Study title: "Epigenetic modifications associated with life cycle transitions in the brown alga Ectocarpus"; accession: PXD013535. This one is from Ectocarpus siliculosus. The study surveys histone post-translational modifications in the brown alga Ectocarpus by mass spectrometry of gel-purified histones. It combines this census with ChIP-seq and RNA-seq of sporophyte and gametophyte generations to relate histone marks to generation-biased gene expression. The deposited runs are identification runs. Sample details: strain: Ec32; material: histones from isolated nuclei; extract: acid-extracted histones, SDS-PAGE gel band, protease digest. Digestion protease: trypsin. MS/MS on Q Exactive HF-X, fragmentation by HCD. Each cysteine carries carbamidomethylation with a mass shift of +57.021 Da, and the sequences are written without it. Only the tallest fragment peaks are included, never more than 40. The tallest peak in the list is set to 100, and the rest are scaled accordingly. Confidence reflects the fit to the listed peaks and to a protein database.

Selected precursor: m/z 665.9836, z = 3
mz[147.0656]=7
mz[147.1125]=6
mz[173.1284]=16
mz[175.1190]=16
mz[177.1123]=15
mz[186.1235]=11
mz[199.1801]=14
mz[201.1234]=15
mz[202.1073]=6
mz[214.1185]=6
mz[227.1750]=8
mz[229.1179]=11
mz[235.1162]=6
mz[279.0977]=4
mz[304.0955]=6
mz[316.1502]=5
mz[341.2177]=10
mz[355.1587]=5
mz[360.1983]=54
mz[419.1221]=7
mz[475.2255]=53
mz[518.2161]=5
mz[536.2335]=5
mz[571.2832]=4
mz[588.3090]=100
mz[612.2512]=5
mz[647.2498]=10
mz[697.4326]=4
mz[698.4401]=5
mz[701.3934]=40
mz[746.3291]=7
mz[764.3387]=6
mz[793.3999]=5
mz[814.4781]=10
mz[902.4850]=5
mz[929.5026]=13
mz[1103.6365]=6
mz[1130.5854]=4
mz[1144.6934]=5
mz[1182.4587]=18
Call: YDGTVEVDGMDLILDGQR (confident)
Modifications: none
Formula: C84H134N22O32S
Protein's organism: Ectocarpus siliculosus
Observed mass: 1994.929 Da
Order not fixed by the main ion series: Y1-D2, G3-V5, E6-V7, D8-M10, G16-Q17
Peak annotations: y1 = 175.12, y3 = 360.20, y4 = 475.23, y5 = 588.31, y6 = 701.39, y7 = 814.48, y8 = 929.50, b2 = 279.10, b5 = 536.23, b7 = 764.34, b11 = 1182.46, y5-NH3 = 571.28, b7-H2O = 746.33, TV-CO internal = 173.13, LI-CO internal = 199.18, TV internal = 201.12, LI internal = 227.18, VE internal = 229.12, DGM internal = 304.10, DGMD internal = 419.12